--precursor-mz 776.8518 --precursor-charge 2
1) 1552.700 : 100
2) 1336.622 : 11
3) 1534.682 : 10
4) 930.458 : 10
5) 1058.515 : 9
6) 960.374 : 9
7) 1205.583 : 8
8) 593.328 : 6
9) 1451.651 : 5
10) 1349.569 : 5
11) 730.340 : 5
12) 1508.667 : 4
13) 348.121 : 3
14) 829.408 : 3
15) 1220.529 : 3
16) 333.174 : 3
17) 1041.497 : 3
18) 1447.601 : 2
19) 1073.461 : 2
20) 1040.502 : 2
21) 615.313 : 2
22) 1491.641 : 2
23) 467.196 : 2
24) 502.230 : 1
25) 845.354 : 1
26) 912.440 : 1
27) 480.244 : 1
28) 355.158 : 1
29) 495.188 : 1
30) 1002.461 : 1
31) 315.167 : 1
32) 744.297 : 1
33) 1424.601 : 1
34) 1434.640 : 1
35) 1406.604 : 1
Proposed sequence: TDMFQTVDLFEGK, carrying a sodium ion in place of a proton (+21.982 Da) at an undetermined site, probability 0.90
Protein's organism: Homo sapiens; Precursor neutral mass: 1551.689 Da
Assigned peaks:
1) 1552.700 : 100 <p>
2) 1336.622 : 11 <y11>
3) 1534.682 : 10 <none>
4) 930.458 : 10 <y8>
5) 1058.515 : 9 <y9>
6) 960.374 : 9 <b8>
7) 1205.583 : 8 <y10>
8) 593.328 : 6 <y5>
9) 1451.651 : 5 <y12>
10) 1349.569 : 5 <b11>
11) 730.340 : 5 <y6>
12) 1508.667 : 4 <none>
13) 348.121 : 3 <b3>
14) 829.408 : 3 <y7>
15) 1220.529 : 3 <b10>
16) 333.174 : 3 <y3>
17) 1041.497 : 3 <y9-NH3>
18) 1447.601 : 2 <none>
19) 1073.461 : 2 <b9>
20) 1040.502 : 2 <y9-H2O>
21) 615.313 : 2 <none>
22) 1491.641 : 2 <none>
23) 467.196 : 2 <a4>
24) 502.230 : 1 <none>
25) 845.354 : 1 <none>
26) 912.440 : 1 <y8-H2O>
27) 480.244 : 1 <y4>
28) 355.158 : 1 <none>
29) 495.188 : 1 <b4>
30) 1002.461 : 1 <none>
31) 315.167 : 1 <y3-H2O>
32) 744.297 : 1 <none>
33) 1424.601 : 1 <none>
34) 1434.640 : 1 <y12-NH3>
35) 1406.604 : 1 <b12>

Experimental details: The sample under study is from Homo sapiens. Digestion protease: trypsin. Spectra from timsTOF Pro. Fragments with a clear isotope pattern were recalculated as singly charged ions.